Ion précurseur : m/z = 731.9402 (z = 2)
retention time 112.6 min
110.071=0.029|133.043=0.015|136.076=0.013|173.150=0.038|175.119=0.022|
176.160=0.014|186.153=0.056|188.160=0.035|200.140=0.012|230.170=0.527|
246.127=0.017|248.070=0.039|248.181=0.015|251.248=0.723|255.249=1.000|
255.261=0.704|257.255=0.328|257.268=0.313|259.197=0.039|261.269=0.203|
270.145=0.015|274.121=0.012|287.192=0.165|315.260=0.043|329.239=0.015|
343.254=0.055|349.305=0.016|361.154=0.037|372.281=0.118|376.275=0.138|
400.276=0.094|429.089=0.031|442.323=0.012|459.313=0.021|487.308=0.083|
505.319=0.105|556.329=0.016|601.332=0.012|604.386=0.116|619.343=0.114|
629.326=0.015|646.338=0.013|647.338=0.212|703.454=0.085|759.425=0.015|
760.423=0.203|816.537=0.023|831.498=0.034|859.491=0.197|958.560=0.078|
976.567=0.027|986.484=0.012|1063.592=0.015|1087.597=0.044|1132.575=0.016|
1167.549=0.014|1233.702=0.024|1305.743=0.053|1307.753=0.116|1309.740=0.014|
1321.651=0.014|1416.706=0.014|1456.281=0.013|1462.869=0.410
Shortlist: {"[+229.1629]-GISC[+57.0215]LVVEK[+229.1629]": 0.99}
Theoretical neutral mass: 1461.8631 Da
From protein: Isobutyryl-CoA dehydrogenase, mitochondrial (A0A3Q2CB17)
Location: 199-207
Taxon: Cyprinodon variegatus
Observed mass: 1461.866 Da
Residues whose order the peaks leave open: none
Assigned peaks: y1 at 376.275 | y2 at 505.319 | y3 at 604.386 | y4 at 703.454 | y5 at 816.537 | y6 at 976.567 | y7 at 1063.592 | b1 at 287.192 | b2 at 400.276 | b3 at 487.308 | b4 at 647.338 | b5 at 760.423 | b6 at 859.491 | b7 at 958.560 | b8 at 1087.597 | b4-H2O at 629.326 | a1 at 259.197 | a2 at 372.281 | a3 at 459.313 | a4 at 619.343 | a6 at 831.498 | prec at 1462.869 | internal-ISC[+57.0215] at 361.154 | C(cam) immonium at 133.043 | whole tag at 230.170

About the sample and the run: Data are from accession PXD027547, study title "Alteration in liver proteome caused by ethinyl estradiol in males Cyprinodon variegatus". Sample species: Cyprinodon variegatus. Proteins were cut into peptides with trypsin. Measured on LTQ Orbitrap Elite.